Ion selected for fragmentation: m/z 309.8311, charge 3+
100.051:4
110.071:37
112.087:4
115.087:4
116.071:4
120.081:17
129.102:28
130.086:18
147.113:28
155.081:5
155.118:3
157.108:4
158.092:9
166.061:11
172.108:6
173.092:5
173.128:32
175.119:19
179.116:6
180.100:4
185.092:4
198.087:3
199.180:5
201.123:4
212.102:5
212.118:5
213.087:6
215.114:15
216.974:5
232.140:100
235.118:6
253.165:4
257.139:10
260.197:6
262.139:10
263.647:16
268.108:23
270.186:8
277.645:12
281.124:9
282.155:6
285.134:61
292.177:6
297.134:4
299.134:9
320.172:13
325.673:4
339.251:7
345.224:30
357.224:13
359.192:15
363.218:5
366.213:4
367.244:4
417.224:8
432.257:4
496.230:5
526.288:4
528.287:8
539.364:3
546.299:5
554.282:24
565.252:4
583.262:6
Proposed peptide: FHPGGSLGR
Conf.: 99%
Chemical formula: C41H62N14O11
Precursor error: -0.8 ppm
Intensity explained: 53%
Bond coverage: 6 of 8
Precursor neutral mass: 926.471 Da
Peak assignments: y2 (232.140), b2 (285.134), imm. H (110.071), internal SL-CO (173.128), y3 (345.224), y1 (175.119), imm. F (120.081), y2-NH3 (215.114), a2 (257.139), internal PGGS (299.134), y1-NH3 (158.092), y6-H2O (528.287), b6 (583.262), internal HP (235.118), internal PG (155.081), b5 (496.230), internal PGG (212.102), y6 (546.299), y4 (432.257), imm. R-NH3 (112.087), b6-H2O (565.252), internal SL (201.123), y1-H2O (157.108)

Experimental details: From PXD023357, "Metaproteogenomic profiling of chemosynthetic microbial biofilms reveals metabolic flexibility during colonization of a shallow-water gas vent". Sample conditions: organism: microbial mat metagenome (Epsilon- and Gammaproteobacteria); material: filamentous microbial biofilm; setting: shallow-water marine gas vent, about 3 m depth; extract: total protein, Laemmli buffer and urea, in-gel trypsin digest; method: label-free nanoLC-MS/MS, C18, Q Exactive HF, data-dependent acquisition. The peptides come from proteins digested with trypsin.